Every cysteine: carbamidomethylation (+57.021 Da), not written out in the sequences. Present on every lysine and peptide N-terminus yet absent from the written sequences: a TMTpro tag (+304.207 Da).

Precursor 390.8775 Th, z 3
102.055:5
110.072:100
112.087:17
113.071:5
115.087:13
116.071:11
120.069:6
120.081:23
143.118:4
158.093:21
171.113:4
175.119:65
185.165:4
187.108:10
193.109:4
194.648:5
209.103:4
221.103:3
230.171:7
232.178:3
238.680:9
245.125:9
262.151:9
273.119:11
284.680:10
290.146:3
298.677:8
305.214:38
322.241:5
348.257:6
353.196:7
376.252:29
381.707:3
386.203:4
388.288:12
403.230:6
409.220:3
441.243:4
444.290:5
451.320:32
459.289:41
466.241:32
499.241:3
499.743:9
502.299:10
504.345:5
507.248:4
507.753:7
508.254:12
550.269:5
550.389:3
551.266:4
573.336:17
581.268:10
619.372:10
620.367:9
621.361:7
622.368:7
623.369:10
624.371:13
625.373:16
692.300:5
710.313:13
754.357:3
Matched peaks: 102.06 (immonium E); 112.09 (immonium R-NH3); 120.08 (immonium F); 158.09 (y1-NH3); 175.12 (y1); 245.13 (y2-NH3); 262.15 (y2); 305.21 (whole tag); 353.20 (b3++); 381.71 (b4++); 409.22 (y3); 466.24 (y4); 573.34 (b2-NH3); 581.27 (y5); 692.30 (y6-H2O); 710.31 (y6)
Likeliest peptide: REDGFSR
Confidence: confident
Theoretical neutral mass: 1169.6114 Da
Precursor mass error: -0.6 ppm
Share of listed intensity explained: 35%
Backbone bonds with an ion: 6 of 6
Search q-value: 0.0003
Measured neutral mass: 1169.611 Da

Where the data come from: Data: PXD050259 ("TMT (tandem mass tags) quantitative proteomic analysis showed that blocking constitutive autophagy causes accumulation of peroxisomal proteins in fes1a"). The sample analysed here came from Arabidopsis thaliana. Recorded for this sample: material: seedlings; medium: MS solid medium. The enzyme used for digestion was trypsin. Precursors were fragmented using HCD; instrument: Q Exactive HF.